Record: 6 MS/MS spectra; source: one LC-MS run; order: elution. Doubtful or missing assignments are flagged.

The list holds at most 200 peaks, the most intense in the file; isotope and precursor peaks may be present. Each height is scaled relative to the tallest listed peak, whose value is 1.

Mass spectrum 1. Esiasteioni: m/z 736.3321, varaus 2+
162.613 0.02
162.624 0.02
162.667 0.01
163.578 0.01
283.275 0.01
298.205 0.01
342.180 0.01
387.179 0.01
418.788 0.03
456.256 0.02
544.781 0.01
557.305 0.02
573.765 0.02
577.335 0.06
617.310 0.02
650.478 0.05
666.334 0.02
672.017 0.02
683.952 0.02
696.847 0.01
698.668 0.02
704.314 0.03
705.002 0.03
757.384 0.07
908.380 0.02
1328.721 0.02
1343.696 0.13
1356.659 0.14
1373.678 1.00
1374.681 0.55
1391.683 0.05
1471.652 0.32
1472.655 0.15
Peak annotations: 456.256 = y4; 557.305 = y5; 757.384 = y7; 342.180 = y3-NH3; 617.310 = b5-H3PO4; 1471.652 = prec; 1472.655 = prec 13C
Peptide: RYS(+79.97)LDAETPPSR
Match confidence: 85%
Other possibilities: none close
Chemical formula: C59H95N18O24P | Theoretical neutral mass: 1470.6504 Da | Cleavages seen: 3 of 11

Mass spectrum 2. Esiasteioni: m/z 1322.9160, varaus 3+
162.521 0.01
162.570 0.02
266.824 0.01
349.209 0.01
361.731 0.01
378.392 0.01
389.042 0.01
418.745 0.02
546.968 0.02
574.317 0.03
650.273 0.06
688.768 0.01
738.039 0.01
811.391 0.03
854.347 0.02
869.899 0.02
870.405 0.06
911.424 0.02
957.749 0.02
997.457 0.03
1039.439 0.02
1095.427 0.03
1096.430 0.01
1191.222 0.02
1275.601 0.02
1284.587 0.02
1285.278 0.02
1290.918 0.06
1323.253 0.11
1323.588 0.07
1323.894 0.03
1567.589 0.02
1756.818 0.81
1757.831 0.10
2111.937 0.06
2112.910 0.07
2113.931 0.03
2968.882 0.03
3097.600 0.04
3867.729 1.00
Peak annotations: 349.209 = y3; 574.317 = y5; 1275.601 = y11; 1756.818 = y16; 1095.427 = b9; 869.899 = y16-H2O^2; 870.405 = y16-NH3^2; 811.391 = b7-H3PO4; 997.457 = b9-H3PO4; 2112.910 = b20-H3PO4; 1096.430 = b9 13C; 1757.831 = y16 13C; 2113.931 = b20-H3PO4 13C
Peptide: S(+79.97)LDRLEDADASTNVADQAEEPPTADEQDKSNPQTTK
Match confidence: 60%
Other possibilities: none close

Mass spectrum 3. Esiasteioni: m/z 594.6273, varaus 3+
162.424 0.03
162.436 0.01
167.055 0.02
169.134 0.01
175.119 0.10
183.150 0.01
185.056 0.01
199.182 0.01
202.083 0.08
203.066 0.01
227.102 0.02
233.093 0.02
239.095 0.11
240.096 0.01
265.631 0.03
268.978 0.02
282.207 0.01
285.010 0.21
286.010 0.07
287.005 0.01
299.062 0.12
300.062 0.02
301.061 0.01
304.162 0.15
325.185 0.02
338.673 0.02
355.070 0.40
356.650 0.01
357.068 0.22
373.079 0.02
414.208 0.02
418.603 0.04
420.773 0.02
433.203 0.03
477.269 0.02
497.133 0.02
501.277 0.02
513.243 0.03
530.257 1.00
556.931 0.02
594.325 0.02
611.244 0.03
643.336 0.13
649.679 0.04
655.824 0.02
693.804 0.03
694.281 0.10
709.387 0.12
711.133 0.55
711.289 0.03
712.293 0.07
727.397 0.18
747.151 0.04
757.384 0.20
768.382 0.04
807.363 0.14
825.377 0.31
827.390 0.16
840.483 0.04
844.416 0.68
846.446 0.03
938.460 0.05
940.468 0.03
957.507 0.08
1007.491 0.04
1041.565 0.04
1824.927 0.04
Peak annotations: 175.119 = y1; 304.162 = y2; 433.203 = y3; 530.257 = y4; 265.631 = y4^2; 643.336 = y5; 757.384 = y6; 844.416 = y7; 957.507 = y8; 827.390 = y14^2; 611.244 = b5; 712.293 = b6; 356.650 = b6^2; 825.377 = b7; 938.460 = b8; 513.243 = b9^2; 940.468 = y8-NH3; 694.281 = b6-H2O; 727.397 = b7-H3PO4; 807.363 = b7-H2O; 840.483 = b8-H3PO4; 1007.491 = b9-H2O; 1041.565 = b10-H3PO4; 202.083 = internal SN; 227.102 = internal PE; 325.185 = internal NLP
Peptide: KVS(+79.97)TDTLISNLPEER
Match confidence: 70%
Other possibilities: KVST(+79.97)DTLISNLPEER, 25%
Too few site-determining ions to place the modification firmly.

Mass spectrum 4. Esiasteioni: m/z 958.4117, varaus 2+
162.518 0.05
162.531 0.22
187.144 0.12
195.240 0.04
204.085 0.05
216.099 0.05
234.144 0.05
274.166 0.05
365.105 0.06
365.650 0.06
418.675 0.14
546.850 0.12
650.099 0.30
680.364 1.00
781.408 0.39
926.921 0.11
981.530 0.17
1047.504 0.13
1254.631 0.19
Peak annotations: 234.144 = y2; 680.364 = y6; 781.408 = y7; 981.530 = y9; 1254.631 = y12-H3PO4; 216.099 = internal QS
Peptide: STQSC(+57.02)GS(+79.97)FSITPFTTSK
Match confidence: 65%
Other possibilities: STQS(+79.97)C(+57.02)GSFSITPFTTSK, 10%
Too few site-determining ions to place the modification firmly.

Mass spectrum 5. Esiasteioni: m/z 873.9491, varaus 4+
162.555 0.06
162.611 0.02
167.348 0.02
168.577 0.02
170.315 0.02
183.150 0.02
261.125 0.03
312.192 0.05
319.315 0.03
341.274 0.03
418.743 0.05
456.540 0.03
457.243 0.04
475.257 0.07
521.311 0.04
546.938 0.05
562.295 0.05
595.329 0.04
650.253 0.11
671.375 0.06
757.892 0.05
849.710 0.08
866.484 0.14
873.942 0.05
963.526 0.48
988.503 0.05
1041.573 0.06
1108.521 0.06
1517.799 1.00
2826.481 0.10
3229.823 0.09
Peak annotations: 866.484 = y8; 963.526 = y9; 562.295 = y10^2; 1517.799 = y14; 261.125 = b2; 475.257 = b4; 671.375 = b6; 988.503 = b18^2; 457.243 = b4-H2O; 312.192 = internal PLT
Peptide: YPLTPVPS(+79.97)PPSTPHPTLIPPLSC(+57.02)PPHVGSLTR
Match confidence: 30%
Other possibilities: YPLTPVPSPPST(+79.97)PHPTLIPPLSC(+57.02)PPHVGSLTR, 15%; YPLTPVPSPPS(+79.97)TPHPTLIPPLSC(+57.02)PPHVGSLTR, 5%; YPLTPVPSPPSTPHPT(+79.97)LIPPLSC(+57.02)PPHVGSLTR, 5%
Too few site-determining ions to place the modification firmly.

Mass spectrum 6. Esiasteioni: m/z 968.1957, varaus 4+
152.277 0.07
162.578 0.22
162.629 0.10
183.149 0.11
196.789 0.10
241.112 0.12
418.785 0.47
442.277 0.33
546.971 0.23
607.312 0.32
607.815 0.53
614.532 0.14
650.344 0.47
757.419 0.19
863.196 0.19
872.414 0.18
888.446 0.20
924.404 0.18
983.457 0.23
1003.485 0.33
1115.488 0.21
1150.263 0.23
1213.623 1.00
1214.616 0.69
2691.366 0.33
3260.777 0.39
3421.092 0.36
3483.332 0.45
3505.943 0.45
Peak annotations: 442.277 = y4; 757.419 = y7; 1003.485 = y9; 1213.623 = y11; 607.312 = y11^2; 1214.616 = y11 13C
Peptide: VNSLC(+57.02)TEDES(+79.97)PHKQFSTSSIDLTPLDMDSLPVAR
Match confidence: 20%
Other possibilities: VNS(+79.97)LC(+57.02)TEDESPHKQFSTSSIDLTPLDMDSLPVAR, 10%; VNSLC(+57.02)TEDESPHKQFS(+79.97)TSSIDLTPLDMDSLPVAR, 5%; VNSLC(+57.02)TEDESPHKQFSTS(+79.97)SIDLTPLDMDSLPVAR, 5%
Too few site-determining ions to place the modification firmly.

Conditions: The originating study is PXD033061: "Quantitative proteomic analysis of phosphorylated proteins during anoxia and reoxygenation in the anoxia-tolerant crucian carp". In terms of species, the sample is from Carassius carassius. The sample: material: brain; extract: phosphopeptides (TiO2 enrichment). The proteins underwent trypsin digestion. Which instrument? Q Exactive.